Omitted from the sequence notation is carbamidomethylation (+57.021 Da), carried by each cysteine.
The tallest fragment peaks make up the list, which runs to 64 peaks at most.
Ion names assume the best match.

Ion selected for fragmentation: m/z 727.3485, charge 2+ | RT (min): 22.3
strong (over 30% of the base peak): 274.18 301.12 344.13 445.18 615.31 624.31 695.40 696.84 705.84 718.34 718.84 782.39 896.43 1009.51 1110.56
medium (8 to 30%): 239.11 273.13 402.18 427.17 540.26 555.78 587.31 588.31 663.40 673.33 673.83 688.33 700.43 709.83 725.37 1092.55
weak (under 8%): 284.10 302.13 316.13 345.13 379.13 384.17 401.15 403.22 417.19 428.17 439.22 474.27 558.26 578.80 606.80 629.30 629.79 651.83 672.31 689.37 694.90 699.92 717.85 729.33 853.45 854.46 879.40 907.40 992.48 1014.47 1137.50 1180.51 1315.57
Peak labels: y4 (474.27); y5 +N (588.31); y6 +H (725.37); y7 +G (782.39); y8 +N (896.43); y9 +I (1009.51); y10 +T (1110.56); y10^2 (555.78); y11^2 +H (624.31); b2 +[Carbamyl]-YH (344.13); b3 +T (445.18); b4 +I (558.26); b5 +N (672.31); b6 +G (729.33); b10 (1180.51); y8-17 (879.40); y9-17 (992.48); y10-18 (1092.55); y11-18^2 (615.31); b3-18 (427.17); b4-18 (540.26); a3 (417.19); prec-18^2 (718.34); prec-17^2 (718.84)
Best hit: [Carbamyl]-YHTINGHNAEVR 0.99
PTMs: carbamylation on the N-terminus
Elemental formula: C61H92N22O20
Error: -2.3 ppm
Matched intensity: 58%
Bonds covered: 9 of 11
Species: Homo sapiens
Precursor neutral mass: 1452.682 Da
Residues the ladder does not order: A9-E10, V11-R12

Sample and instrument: Sample source (organism): Homo sapiens. Conditions of this sample: strain: BT-474; material: cultured breast cancer cells; extract: full proteome, hydrophilic strong anion exchange fractionation; fraction: 9. Protease: trypsin. Fragmented by HCD.